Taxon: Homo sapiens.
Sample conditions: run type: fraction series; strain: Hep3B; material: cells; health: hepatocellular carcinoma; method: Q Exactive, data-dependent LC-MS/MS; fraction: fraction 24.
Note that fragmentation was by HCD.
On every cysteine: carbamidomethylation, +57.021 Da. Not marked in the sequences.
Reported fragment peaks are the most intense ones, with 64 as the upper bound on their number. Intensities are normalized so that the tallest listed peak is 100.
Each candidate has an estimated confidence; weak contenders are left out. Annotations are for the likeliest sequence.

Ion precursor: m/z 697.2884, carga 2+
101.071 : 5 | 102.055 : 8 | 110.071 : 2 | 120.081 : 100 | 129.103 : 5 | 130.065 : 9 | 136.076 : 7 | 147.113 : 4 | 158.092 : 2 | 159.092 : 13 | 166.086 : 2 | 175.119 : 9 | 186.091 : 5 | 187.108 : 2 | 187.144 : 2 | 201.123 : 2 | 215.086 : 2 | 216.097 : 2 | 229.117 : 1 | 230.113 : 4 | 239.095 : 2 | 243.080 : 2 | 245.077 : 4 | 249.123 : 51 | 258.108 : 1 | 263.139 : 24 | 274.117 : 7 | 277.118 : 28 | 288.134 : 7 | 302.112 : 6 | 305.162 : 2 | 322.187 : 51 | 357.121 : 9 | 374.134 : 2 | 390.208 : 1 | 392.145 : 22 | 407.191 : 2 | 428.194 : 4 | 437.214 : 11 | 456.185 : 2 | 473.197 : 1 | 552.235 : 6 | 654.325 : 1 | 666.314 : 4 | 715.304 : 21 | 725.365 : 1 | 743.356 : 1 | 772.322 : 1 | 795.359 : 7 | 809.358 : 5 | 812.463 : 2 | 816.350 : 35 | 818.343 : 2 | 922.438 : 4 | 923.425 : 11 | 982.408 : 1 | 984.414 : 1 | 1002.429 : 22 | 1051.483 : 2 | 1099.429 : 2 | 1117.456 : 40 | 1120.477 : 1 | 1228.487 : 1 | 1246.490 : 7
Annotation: 175.119 = y1 +R; 322.187 = y2 +F; 437.214 = y3 +D; 552.235 = y4 +D; 715.304 = y5 +Y; 816.350 = y6 +T; 1002.429 = y7 +W; 1117.456 = y8 +D; 1246.490 = y9 +E; 277.118 = b2 +FE; 392.145 = b3 +D; 158.092 = y1-NH3; 305.162 = y2-NH3; 984.414 = y7-H2O; 1228.487 = y9-H2O; 374.134 = b3-H2O; 249.123 = a2; 245.077 = ED internal; 274.117 = DW-CO internal; 288.134 = WT internal; 302.112 = DW internal; 102.055 = immonium E; 120.081 = immonium F; 136.076 = immonium Y; 159.092 = immonium W
Top hit: FEDWTYDDFR - 99%
Modifications: none
Formula: C65H80N14O21
Calculated mass: 1392.5622 Da
Error: +0.0 ppm
Share of listed intensity explained: 76%
Bond coverage: 9 of 9
Protein: Chitinase domain-containing protein 1 (CHID1, Q9BWS9)
Precursor neutral mass: 1392.562 Da
Residues whose order the peaks leave open: none
Likely also present: NTQEIFDDWAR (2+), giving 216.097 = b2; 473.197 = b4; 809.358 = y6; 922.438 = y7; 1051.483 = y8